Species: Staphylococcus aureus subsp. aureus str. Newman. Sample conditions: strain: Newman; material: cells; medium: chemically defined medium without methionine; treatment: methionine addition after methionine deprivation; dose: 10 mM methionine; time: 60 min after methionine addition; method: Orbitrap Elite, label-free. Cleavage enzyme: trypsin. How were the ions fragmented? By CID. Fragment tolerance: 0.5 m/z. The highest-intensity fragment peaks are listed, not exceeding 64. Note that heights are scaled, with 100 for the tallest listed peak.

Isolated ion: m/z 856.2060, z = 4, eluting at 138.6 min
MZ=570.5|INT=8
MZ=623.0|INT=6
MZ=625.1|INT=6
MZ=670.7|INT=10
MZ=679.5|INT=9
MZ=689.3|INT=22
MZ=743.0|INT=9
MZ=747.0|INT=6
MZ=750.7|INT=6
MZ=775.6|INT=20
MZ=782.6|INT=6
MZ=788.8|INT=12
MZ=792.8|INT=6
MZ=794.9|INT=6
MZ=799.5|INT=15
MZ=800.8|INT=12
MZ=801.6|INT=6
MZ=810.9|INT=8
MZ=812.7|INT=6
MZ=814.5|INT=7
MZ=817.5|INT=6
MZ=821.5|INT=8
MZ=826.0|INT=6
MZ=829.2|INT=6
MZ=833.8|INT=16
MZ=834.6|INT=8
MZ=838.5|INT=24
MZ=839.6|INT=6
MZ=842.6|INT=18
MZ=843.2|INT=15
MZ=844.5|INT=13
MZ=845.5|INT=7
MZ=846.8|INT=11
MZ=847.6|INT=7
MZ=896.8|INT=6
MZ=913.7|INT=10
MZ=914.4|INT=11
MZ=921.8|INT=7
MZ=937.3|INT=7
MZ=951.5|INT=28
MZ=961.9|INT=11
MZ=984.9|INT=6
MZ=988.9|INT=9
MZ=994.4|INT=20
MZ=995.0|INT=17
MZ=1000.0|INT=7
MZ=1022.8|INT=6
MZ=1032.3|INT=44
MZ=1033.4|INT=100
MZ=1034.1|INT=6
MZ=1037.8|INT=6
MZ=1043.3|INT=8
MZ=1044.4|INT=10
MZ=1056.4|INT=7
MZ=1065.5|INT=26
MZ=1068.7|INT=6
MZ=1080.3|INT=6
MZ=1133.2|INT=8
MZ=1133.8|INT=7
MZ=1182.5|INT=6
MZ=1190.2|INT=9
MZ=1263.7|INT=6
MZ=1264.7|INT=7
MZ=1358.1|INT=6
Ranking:
1. KDLSGVSQTQISLPFISAGEN(deam)GPLHLEVNLTR (confidence 75%)
2. KDLSGVSQTQISLPFISAGENGPLHLEVN(deam)LTR (confidence 5%)
The doubt is over which residue is modified.
Precursor neutral mass: 3420.795 Da
Peaks accounted for for the first candidate: 775.6 = y14^2, 1033.4 = y19^2, 689.3 = y19^3, 1133.2 = y21^2, 1044.4 = b10, 679.5 = b13^2